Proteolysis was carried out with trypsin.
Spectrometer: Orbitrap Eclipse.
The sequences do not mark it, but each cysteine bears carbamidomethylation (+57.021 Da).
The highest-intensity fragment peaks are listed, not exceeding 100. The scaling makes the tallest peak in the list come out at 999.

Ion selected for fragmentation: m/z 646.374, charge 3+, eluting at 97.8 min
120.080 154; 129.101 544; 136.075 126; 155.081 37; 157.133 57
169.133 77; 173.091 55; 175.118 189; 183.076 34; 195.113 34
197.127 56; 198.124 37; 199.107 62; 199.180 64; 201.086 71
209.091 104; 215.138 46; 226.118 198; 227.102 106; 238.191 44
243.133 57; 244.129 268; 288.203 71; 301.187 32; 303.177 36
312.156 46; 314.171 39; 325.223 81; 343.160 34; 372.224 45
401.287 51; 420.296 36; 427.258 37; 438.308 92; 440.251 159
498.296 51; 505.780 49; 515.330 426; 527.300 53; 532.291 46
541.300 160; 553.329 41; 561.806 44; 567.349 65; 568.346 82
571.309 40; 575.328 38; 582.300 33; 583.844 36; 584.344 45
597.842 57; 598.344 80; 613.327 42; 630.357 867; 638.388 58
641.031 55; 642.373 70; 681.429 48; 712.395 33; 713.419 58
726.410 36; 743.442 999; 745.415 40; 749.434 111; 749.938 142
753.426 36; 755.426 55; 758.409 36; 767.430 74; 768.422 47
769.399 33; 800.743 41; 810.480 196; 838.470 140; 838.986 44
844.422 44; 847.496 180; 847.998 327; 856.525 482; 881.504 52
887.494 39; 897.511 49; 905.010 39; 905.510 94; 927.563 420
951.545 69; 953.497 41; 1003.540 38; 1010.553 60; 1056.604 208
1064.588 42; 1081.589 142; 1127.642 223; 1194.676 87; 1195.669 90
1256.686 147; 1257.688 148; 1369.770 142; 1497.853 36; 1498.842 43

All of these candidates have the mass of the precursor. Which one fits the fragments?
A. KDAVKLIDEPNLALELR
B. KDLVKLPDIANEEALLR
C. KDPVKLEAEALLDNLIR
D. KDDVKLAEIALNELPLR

Which one? C, KDPVKLEAEALLDNLIR. Matches (b and y ions) = 6 for A, 7 for B, 29 for C and 6 for D.

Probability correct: 99%
Interpreted peaks: 169.133: PV-28 internal, 173.091: EA-28 internal, 175.118: y1, 183.076: EA-18 internal, 197.127: PV internal, 201.086: EA internal, 215.138: LE-28 internal, 226.118: b2-18, 227.102: b2-17, 243.133: LE internal, 244.129: b2, 288.203: y2, 312.156: DPV internal, 314.171: LEA internal, 325.223: PVK internal, 343.160: LDN internal, 372.224: y6(2+), 401.287: y3, 427.258: EALL internal, 438.308: PVKL internal, 440.251: b4, 505.780: b9(2+), 515.330: y4, 532.291: b10-18(2+), 541.300: b10(2+), 567.349: PVKLE internal, 568.346: b5, 597.842: b11(2+), 598.344: b11(2+) M+1, 613.327: y5-17, 630.357: y5, 638.388: PVKLEA internal, 681.429: b6, 726.410: y6-17, 743.442: y6, 749.434: y13(2+), 749.938: y13(2+) M+1, 810.480: b7, 838.986: y15-17(2+), 847.496: y15(2+), 847.998: y15(2+) M+1, 856.525: y7, 881.504: b8, 905.010: y16(2+), 927.563: y8, 1010.553: b9, 1056.604: y9, 1081.589: b10, 1127.642: y10, 1194.676: b11, 1195.669: b11 M+1, 1256.686: y11, 1257.688: y11 M+1, 1369.770: y12, 1497.853: y13